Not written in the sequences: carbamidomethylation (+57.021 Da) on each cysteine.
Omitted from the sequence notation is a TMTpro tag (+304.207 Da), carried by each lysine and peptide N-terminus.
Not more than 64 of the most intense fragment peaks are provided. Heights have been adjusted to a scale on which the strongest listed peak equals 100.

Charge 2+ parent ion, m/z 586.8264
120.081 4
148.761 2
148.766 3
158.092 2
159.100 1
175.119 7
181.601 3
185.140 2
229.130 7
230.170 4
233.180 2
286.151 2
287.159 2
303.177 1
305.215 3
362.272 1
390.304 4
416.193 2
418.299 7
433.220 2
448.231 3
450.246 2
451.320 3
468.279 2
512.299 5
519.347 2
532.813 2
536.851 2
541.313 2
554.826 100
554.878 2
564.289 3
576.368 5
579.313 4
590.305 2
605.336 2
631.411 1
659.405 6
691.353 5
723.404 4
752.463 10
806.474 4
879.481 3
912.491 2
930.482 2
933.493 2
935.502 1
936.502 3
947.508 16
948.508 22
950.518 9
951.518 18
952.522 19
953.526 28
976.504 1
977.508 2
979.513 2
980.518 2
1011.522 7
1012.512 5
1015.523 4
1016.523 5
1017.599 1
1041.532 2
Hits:
* ITGM[Oxidation]FQR | 90%
Calculated monoisotopic mass: 1171.6344 Da
Backbone bonds with an ion: 6 of 6
From protein: Elongation factor 1-gamma (Eef1g, Q9D8N0)
Precursor neutral mass: 1171.638 Da
Order not fixed by the main ion series: none
Identified fragments:
ion	m/z
imm(F)	120.08
y1-NH3	158.09
y1	175.12
y2-NH3	286.15
y2	303.18
tag ion	305.22
a1	390.30
b1	418.30
y3-NH3	433.22
y3	450.25
b2	519.35
precursor-CH4SO(2+)	554.83
b3	576.37
y5-CH4SO	590.31
b4-CH4SO	659.41
y6-CH4SO	691.35
b4	723.40
b5-CH4SO	806.47
b6-H2O	980.52

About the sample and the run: The sample derives from Mus musculus. Sample details: multiplex: pooled TMTpro-16plex channels of mixed experimental conditions. Proteolysis: trypsin. Data were collected with HCD fragmentation on Orbitrap Eclipse.